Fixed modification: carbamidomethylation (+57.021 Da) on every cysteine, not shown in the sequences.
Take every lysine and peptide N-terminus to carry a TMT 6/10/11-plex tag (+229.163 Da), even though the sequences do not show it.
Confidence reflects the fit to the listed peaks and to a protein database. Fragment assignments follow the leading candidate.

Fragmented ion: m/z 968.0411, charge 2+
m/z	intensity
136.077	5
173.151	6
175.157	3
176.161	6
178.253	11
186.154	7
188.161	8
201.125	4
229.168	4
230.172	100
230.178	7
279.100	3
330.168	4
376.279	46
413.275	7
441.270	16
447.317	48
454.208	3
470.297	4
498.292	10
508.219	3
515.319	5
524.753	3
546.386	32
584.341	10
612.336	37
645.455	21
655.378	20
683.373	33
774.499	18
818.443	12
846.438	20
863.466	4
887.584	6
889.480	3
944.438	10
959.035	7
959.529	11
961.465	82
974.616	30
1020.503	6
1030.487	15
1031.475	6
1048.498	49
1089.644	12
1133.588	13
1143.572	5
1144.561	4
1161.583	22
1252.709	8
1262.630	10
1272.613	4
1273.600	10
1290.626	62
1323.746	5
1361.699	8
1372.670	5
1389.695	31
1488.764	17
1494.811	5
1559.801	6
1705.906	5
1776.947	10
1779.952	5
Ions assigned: 376.279 y1 +K, 447.317 y2 +A, 546.386 y3 +V, 645.455 y4 +V, 774.499 y5 +E, 887.584 y6 +I, 974.616 y7 +S, 1089.644 y8 +D, 1252.709 y9 +Y, 1323.746 y10 +A, 1494.811 y12 +GN, 441.270 b2 +PN, 498.292 b3 +G, 612.336 b4 +N, 683.373 b5 +A, 846.438 b6 +Y, 961.465 b7 +D, 1048.498 b8 +S, 1161.583 b9 +I, 1290.626 b10 +E, 1389.695 b11 +V, 1488.764 b12 +V, 1559.801 b13 +A, 944.438 b7-NH3, 1030.487 b8-H2O, 1031.475 b8-NH3, 1143.572 b9-H2O, 1144.561 b9-NH3, 1272.613 b10-H2O, 1273.600 b10-NH3, 1372.670 b11-NH3, 413.275 a2, 470.297 a3, 584.341 a4, 655.378 a5, 818.443 a6, 1020.503 a8, 1133.588 a9, 1262.630 a10, 1361.699 a11, 959.035 precursor-H2O 2+, 959.529 precursor-NH3 2+, 201.125 internal SI, 279.100 internal YD, 330.168 internal SIE, 136.077 imm Y, 230.172 cleaved tag
Best hit: PNGNAYDSIEVVAK
Match confidence: 0.99
Modified residues: only the fixed ones
Chemical formula: C80[13C]8H141N19[15N]2O27
Calculated monoisotopic mass: 1934.0515 Da
Share of listed intensity explained: 91%
Bonds covered: 12 of 13
Source protein: Putative cell wall binding repeat 2-containing protein (Dhaf_4483, B8FWI6)
Protein positions: 957-970
Organism: Desulfitobacterium hafniense
Measured neutral mass: 1934.068 Da
Cleavage: one end was not made by the enzyme
Order taken from the database: P1-N2

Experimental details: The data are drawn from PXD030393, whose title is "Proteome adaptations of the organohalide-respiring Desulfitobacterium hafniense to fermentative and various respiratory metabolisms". The sample analysed here came from Desulfitobacterium hafniense DCB-2. Conditions of this sample: strain: DCB-2; material: cells; extract: OFF-Gel peptide fraction; fraction: 02. Peptides were generated by digestion with trypsin. Fragmentation by HCD; spectra measured on Orbitrap Fusion Lumos.